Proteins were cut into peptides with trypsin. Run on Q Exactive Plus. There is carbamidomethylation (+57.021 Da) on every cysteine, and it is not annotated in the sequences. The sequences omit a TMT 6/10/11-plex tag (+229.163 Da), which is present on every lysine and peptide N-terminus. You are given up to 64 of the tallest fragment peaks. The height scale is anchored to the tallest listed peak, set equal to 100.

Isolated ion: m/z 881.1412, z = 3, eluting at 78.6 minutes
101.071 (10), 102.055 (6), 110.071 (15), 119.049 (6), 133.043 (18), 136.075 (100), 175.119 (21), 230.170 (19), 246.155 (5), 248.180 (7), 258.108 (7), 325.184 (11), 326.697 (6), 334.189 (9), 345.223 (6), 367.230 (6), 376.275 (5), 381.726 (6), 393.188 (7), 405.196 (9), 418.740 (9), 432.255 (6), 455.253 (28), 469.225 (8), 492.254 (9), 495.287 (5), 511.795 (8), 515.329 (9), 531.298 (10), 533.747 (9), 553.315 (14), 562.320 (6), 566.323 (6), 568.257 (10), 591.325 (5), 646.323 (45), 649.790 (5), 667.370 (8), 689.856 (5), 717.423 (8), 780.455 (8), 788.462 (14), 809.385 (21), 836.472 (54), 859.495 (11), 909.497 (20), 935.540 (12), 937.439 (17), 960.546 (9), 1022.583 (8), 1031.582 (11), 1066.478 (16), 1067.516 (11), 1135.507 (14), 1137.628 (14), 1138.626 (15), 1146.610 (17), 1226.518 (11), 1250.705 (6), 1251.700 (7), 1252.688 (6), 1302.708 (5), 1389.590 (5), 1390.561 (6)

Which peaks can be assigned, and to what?
101.071 [immonium Q]; 102.055 [immonium E]; 110.071 [immonium H]; 175.119 [y1]; 230.170 [intact tag]; 246.155 [y2]; 325.184 [b4-H2O^2+]; 334.189 [b4^2+]; 345.223 [y3]; 367.230 [b1]; 381.726 [b5-H2O^2+]; 432.255 [y4]; 455.253 [b6^2+]; 495.287 [b2]; 511.795 [b7^2+]; 553.315 [b8-H2O^2+]; 562.320 [b8^2+]; 566.323 [b3]; 667.370 [b4]; 689.856 [b11-H2O^2+]; 717.423 [y7]; 780.455 [b5]; 788.462 [y8]; 859.495 [y9]; 909.497 [b6]; 960.546 [y10]; 1022.583 [b7]; 1031.582 [y11]; 1146.610 [y12]; 1302.708 [y14]

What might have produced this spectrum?
* HQATLELTESGVDATAASVVSVAR (very high)
Looks chimeric with: SVDDYQECYLAMVPSHAVVAR/3 at m/z 880.43, with 515.329 [y5]; 531.298 [b3]; 646.323 [b4]; 809.385 [b5]; 836.472 [y8]; 935.540 [y9]; 937.439 [b6]; 1226.518 [b8]; 1250.705 [y12]; 1389.590 [b9]